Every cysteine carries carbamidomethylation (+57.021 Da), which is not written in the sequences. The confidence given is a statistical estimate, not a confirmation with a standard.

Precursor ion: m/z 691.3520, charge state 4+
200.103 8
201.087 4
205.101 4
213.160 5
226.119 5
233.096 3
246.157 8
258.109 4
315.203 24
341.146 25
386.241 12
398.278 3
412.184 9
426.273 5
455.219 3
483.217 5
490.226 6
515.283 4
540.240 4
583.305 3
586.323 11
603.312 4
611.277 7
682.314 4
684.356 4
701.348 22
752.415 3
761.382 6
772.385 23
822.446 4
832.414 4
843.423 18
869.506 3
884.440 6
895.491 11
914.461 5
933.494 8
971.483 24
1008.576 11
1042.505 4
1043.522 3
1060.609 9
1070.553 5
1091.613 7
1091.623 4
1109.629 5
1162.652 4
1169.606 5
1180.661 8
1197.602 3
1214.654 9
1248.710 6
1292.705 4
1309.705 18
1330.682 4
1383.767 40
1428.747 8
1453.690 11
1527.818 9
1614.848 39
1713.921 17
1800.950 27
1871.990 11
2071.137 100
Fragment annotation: y3 +PAK = 315.20; y4 +A = 386.24; y5 +E = 515.28; y6 +A = 586.32; y7 +D = 701.35; y8 +A = 772.39; y9 +A = 843.42; y10 +A = 914.46; y11 +G = 971.48; y17 = 1453.69; b5 = 426.27; b9 = 895.49; b10 +L = 1008.58; b11 +T = 1109.63; b12 +A = 1180.66; b13 +E = 1309.71; b11-H2O = 1091.61; b12-H2O = 1162.65; a5 = 398.28; AAG internal = 200.10; PGA internal = 226.12; ADA internal = 258.11; PGAD internal = 341.15; PGADA internal = 412.18; PEDL internal = 455.22
Peptide: LGVGVKPEDLTAEPGADAAGAAADAEAPAK, probability 99%
Calculated mass: 2761.3770 Da
Error: +0.7 ppm
Share of listed intensity explained: 41%
Cleavages seen: 15 of 29
Neutral mass: 2761.379 Da
Residues the ladder does not order: L1-V5, K6-D9, P14-A19, P28-K30

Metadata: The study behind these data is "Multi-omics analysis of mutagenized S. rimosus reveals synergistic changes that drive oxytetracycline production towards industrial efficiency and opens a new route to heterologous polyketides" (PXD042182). The sample material stems from Streptomyces rimosus subsp. rimosus. Sample conditions: material: cells. For digestion, trypsin was used. Source instrument: Q Exactive HF. Peaks come from MaxQuant's processed lists, in which most multiply charged fragments are given as 1+.